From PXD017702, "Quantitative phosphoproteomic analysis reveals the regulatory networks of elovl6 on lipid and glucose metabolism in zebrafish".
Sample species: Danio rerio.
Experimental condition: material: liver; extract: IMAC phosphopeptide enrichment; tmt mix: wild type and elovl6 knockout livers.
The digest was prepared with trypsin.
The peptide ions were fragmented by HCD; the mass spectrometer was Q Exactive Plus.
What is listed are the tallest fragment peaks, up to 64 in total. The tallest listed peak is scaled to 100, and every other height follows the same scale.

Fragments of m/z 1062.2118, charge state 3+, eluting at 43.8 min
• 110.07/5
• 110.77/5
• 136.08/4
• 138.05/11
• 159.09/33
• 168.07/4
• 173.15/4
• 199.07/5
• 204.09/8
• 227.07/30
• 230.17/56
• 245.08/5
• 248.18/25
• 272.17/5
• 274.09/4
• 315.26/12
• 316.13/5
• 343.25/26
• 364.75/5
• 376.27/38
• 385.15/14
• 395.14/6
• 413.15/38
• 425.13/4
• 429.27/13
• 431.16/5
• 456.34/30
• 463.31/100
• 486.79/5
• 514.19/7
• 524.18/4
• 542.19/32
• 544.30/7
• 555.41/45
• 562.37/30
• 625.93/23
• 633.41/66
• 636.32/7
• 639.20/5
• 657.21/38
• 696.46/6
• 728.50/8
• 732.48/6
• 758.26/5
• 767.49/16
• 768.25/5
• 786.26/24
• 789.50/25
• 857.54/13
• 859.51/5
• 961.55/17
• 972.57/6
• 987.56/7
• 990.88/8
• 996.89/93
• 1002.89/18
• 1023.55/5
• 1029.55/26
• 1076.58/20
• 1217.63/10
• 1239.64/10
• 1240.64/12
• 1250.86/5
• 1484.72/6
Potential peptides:
1. (+229.16)-IIVPQIK(+229.16)PADS(+79.97)DS(+79.97)DDDEPVRK(+229.16), confident, 99%
Modified residues: a TMT 6/10/11-plex tag on the N-terminus, a TMT 6/10/11-plex tag on K7, phosphorylation on S11, phosphorylation on S13 and a TMT 6/10/11-plex tag on K21 | Theoretical neutral mass: 3183.6074 Da | Matched intensity: 31% | Protein match: Proline-rich mitotic checkpoint control factor (prcc, A3KQS1) | Location: 75-95 | Precursor neutral mass: 3183.614 Da | Order taken from the database: P4-K7, P8-D10, S11-D14, P18-R20
Annotation:
whole tag 230.17
b3 555.41
y1 376.27
b2 456.34
b1 343.25
precursor-H3PO4^3 1029.55
b7^2 625.93
b10^2 767.49
y5^2 429.27
y5 857.54
a1 315.26
y4 728.50
y9-H3PO4^2 636.32
y7^2 544.30
internal PQIK(+229.16) 696.46
y6 972.57
y6^2 486.79
b7 1250.86
b12-H3PO4^2 859.51
y4^2 364.75